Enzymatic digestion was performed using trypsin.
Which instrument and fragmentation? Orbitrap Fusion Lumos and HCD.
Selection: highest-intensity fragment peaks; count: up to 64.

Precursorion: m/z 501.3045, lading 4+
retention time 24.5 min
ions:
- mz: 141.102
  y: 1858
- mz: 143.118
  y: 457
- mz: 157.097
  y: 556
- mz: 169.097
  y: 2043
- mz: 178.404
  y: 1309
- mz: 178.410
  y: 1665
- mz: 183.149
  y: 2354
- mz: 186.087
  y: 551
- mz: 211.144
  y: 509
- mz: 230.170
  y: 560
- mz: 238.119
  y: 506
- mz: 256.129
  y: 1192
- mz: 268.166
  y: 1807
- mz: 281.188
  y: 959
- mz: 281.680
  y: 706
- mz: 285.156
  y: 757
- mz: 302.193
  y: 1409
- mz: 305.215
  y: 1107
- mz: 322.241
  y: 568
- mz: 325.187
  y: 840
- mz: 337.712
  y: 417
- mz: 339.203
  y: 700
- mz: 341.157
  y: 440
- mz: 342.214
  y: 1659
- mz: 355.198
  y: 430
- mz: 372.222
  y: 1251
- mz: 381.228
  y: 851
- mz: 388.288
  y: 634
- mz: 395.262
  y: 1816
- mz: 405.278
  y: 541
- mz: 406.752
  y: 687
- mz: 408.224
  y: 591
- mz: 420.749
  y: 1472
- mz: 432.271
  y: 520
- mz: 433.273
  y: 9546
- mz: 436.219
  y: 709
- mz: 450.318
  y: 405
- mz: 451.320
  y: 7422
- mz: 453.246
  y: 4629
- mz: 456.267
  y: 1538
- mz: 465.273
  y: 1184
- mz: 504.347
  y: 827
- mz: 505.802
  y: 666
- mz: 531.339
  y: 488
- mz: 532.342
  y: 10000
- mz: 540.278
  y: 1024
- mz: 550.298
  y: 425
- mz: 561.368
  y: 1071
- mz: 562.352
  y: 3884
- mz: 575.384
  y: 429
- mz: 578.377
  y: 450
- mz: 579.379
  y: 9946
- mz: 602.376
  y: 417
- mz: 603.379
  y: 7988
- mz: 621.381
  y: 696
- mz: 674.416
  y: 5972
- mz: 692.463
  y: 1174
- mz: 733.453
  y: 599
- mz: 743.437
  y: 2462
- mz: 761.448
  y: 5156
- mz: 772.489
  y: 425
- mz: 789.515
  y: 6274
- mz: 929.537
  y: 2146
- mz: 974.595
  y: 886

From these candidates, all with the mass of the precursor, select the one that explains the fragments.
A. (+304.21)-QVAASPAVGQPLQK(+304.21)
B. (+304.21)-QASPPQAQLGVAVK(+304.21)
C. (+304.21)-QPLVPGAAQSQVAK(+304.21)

Chosen: A ((+304.21)-QVAASPAVGQPLQK(+304.21)).

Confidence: 99%
Labelled peaks:
ion	m/z
y1	451.320
y2	579.379
y3	692.463
y4	789.515
y4^2+	395.262
y6	974.595
y9^2+	621.381
b1	433.273
b2	532.342
b3	603.379
b4	674.416
b5	761.448
b7	929.537
y2-18	561.368
y2-17	562.352
y2-17^2+	281.680
y4-17	772.489
b5-18	743.437
a1	405.278
a2	504.347
a3	575.384
a5	733.453
int(PA-28)	141.102
int(VG)	157.097
int(PA)	169.097
int(PL-28)	183.149
int(GQ)	186.087
int(PL)	211.144
int(ASP-18)	238.119
int(ASP)	256.129
int(PAV)	268.166
int(VGQ)	285.156
int(PAVG)	325.187
int(QPL)	339.203
int(SPAV)	355.198
int(PAVGQ)	453.246
int(PAVGQP)	550.298
tag ion	305.215